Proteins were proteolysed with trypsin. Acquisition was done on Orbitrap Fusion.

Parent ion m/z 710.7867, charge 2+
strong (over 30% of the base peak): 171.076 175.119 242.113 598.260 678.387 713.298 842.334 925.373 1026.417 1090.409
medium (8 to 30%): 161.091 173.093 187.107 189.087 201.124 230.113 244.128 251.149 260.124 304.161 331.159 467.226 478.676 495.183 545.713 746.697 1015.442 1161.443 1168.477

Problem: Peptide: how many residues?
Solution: A total of 12 residues.

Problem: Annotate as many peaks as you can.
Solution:
171.076 b2-H2O
242.113 b3-H2O
842.334 y6
175.119 y1
1026.417 y8-CH4SO
598.260 y4
925.373 y7-CH4SO
1090.409 y8
713.298 y5
467.226 y3
545.713 y8²⁺
189.087 b2
1161.443 y9
331.159 b4
260.124 b3
495.183 y7²⁺
304.161 y2
161.091 a2
244.128 int TAA
173.093 int TA

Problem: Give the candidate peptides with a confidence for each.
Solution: {"STAATM(ox)EDMYER": "secure"}

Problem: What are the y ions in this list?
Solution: y1, y2, y3, y4, y5, y6, y7, y8 and y9.

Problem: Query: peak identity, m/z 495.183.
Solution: For m/z 495.183, the assignment is y7²⁺: the last 7 residues (MEDMYER), charge 2+.

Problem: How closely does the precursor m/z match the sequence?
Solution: Calculated m/z: 710.7896; error: -4.1 ppm.

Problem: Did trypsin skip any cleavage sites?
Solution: Zero.